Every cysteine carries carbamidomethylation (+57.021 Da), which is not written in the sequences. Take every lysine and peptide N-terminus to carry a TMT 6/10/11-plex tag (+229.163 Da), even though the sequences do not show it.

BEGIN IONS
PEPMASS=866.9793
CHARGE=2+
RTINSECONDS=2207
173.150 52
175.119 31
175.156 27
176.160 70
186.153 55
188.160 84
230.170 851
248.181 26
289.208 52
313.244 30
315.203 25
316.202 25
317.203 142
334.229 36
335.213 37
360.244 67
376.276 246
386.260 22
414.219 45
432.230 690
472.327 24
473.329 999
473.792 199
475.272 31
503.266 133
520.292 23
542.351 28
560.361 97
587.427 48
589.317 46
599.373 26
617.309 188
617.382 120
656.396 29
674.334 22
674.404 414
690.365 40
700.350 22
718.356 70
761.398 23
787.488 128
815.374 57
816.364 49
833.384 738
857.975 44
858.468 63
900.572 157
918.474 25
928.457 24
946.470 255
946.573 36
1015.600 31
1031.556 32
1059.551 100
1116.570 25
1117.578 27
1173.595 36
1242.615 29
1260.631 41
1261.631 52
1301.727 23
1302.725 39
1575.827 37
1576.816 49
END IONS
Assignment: SDANTDLIGGSPK
Confidence: high
Modifications: only the fixed ones
Elemental formula: C68[13C]8H127N17[15N]2O26
Matched intensity: 85%
Backbone bonds with an ion: 12 of 12
Organism: Mus musculus
Neutral mass: 1731.944 Da
Peak annotations:
376.276	y1
473.329	y2
560.361	y3
617.382	y4
674.404	y5
787.488	y6
900.572	y7
1015.600	y8
1301.727	y11
317.203	b1
432.230	b2
503.266	b3
617.309	b4
718.356	b5
833.384	b6
946.470	b7
1059.551	b8
1116.570	b9
1173.595	b10
1260.631	b11
542.351	y3-H2O
599.373	y4-H2O
656.396	y5-H2O
414.219	b2-H2O
700.350	b5-H2O
815.374	b6-H2O
816.364	b6-NH3
928.457	b7-H2O
1242.615	b11-H2O
289.208	a1
475.272	a3
589.317	a4
690.365	a5
918.474	a7
1031.556	a8
857.975	precursor-H2O++
858.468	precursor-NH3++
230.170	whole tag
1117.578	b9 iso1
1261.631	b11 iso1

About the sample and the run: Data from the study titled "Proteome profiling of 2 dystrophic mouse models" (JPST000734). Sample organism: Mus musculus. Sample conditions: strain: C57BL/6 background; material: tibialis anterior muscle; health: mixed: healthy and Duchenne muscular dystrophy models; time: 80 weeks of age; multiplexed genotypes: wild type, mdx, mdx52 (3 mice each); fraction: IEF fraction 23. The protease here was trypsin. For these measurements the instrument was Q Exactive and fragmentation was done by HCD.